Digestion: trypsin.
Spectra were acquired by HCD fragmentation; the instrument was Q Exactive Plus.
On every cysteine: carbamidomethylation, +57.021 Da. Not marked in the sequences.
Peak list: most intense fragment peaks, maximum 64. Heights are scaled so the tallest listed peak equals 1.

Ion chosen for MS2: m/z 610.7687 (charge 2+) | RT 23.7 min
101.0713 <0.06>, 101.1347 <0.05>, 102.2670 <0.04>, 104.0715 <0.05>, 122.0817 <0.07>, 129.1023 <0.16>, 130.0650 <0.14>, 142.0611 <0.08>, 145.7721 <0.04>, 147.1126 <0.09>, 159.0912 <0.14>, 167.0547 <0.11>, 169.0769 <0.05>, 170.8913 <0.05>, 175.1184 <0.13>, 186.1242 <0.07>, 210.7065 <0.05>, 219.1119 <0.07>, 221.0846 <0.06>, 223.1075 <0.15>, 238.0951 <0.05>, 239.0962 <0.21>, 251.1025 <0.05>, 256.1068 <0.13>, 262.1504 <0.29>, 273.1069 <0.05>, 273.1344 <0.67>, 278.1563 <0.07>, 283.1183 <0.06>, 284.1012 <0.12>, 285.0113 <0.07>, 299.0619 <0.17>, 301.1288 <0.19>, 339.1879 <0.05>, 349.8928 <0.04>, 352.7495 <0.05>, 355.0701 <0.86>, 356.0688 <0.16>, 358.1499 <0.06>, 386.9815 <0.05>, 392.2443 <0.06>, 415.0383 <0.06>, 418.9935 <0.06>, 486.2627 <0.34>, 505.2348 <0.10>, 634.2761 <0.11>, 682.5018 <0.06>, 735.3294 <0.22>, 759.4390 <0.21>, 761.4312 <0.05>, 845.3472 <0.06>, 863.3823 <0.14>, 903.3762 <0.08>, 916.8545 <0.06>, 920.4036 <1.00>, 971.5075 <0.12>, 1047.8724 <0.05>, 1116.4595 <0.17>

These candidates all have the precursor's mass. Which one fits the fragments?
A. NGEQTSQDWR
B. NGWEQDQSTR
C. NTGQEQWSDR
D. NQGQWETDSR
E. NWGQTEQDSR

E.

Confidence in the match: 0.99
Peak assignments: 175.12 (y1); 262.15 (y2); 505.23 (y4); 634.28 (y5); 735.33 (y6); 863.38 (y7); 920.40 (y8); 301.13 (b2); 358.15 (b3); 903.38 (y8-NH3); 283.12 (b2-H2O); 284.10 (b2-NH3); 273.13 (a2); 101.07 (Q immonium); 159.09 (W immonium)